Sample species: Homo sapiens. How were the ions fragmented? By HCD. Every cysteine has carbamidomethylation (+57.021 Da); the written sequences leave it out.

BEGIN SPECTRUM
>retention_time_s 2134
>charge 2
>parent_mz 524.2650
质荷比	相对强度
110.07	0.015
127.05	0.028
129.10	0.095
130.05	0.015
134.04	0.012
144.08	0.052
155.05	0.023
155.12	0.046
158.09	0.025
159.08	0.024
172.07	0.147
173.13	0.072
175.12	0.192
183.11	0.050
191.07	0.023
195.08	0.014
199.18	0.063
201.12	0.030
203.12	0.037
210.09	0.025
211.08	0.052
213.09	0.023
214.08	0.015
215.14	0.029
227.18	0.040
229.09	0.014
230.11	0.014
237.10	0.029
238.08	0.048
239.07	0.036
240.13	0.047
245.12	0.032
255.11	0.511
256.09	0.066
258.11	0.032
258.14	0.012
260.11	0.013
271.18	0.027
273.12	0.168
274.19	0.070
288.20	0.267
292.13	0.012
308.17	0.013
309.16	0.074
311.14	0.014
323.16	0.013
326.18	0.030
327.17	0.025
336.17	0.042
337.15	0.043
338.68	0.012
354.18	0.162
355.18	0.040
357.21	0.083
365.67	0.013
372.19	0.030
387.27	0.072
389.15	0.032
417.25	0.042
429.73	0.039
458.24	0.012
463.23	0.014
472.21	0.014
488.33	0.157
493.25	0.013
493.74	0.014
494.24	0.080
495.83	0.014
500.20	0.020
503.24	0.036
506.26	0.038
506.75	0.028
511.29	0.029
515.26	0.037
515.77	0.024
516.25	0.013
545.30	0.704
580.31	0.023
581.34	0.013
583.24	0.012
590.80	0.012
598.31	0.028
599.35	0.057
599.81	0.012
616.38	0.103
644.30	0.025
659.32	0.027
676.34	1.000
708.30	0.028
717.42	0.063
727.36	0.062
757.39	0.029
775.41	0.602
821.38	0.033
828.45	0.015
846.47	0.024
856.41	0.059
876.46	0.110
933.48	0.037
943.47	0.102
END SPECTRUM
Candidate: NGTVMGAEIR (prob. 0.50); else NGTVMGAELR (prob. 0.50)
The I/L forms fit the peaks equally well.
Explained peaks for the first candidate:
m/z 175.12: y(1)+ +R
m/z 288.20: y(2)+ +I
m/z 417.25: y(3)+ +E
m/z 545.30: y(5)+ +GA
m/z 676.34: y(6)+ +M
m/z 338.68: y(6)++
m/z 775.41: y(7)+ +V
m/z 876.46: y(8)+ +T
m/z 933.48: y(9)+ +G
m/z 172.07: b(2)+ +NG
m/z 273.12: b(3)+ +T
m/z 372.19: b(4)+ +V
m/z 158.09: y(1)-NH3+
m/z 271.18: y(2)-NH3+
m/z 659.32: y(6)-NH3+
m/z 429.73: y(8)-H2O++
m/z 458.24: y(9)-H2O++
m/z 155.05: b(2)-NH3+
m/z 255.11: b(3)-H2O+
m/z 256.09: b(3)-NH3+
m/z 354.18: b(4)-H2O+
m/z 144.08: a(2)+
m/z 245.12: a(3)+
m/z 515.26: parent-H2O++
m/z 159.08: int GT
m/z 173.13: int TV-CO
m/z 183.11: int TV-H2O
m/z 201.12: int TV
m/z 240.13: int GTV-H2O
m/z 258.11: int GAE
m/z 258.14: int GTV
m/z 260.11: int MGA
m/z 389.15: int MGAE